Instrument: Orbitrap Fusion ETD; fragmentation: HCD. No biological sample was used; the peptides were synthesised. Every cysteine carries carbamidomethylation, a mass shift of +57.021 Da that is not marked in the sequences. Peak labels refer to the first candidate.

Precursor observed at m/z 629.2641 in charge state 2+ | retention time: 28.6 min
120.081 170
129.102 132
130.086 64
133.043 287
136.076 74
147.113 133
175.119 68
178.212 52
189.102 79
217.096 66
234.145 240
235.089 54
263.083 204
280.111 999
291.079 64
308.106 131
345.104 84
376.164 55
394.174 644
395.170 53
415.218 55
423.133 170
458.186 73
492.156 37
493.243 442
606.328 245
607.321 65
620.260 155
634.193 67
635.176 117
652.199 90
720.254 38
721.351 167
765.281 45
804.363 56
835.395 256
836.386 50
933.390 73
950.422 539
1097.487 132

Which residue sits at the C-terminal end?
Residue: lysine (K).

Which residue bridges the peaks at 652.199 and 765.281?
The separation is 113.082, consistent with leucine or isoleucine (L/I) at residue mass 113.084.

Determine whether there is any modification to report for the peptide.
None to report.

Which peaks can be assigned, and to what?
147.113  y1 +K
234.145  y2 +S
394.174  y3 +C
493.243  y4 +V
606.328  y5 +I
721.351  y6 +D
835.395  y7 +N
950.422  y8 +D
1097.487  y9 +F
308.106  b2 +CF
423.133  b3 +D
652.199  b5 +ND
765.281  b6 +I
129.102  y1-H2O
130.086  y1-NH3
376.164  y3-H2O
933.390  y8-NH3
634.193  b5-H2O
635.176  b5-NH3
133.043  a1
280.111  a2
620.260  p-H2O(2+)
345.104  DND internal
458.186  DNDI internal
120.081  Imm-F
607.321  y5 iso1
836.386  y7 iso1

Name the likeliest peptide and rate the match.
CFDNDIVCSK
P(correct): 99%

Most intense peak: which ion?
mz=280.111; ion=a2; description=the first 2 residues (CF), charge 1+, minus CO

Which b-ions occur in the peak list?
b2, b3, b5 and b6.

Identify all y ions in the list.
y1, y2, y3, y4, y5, y6, y7, y8 and y9.

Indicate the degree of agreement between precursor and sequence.
That is an error of -2.3 ppm, since the calculated m/z is 629.2656.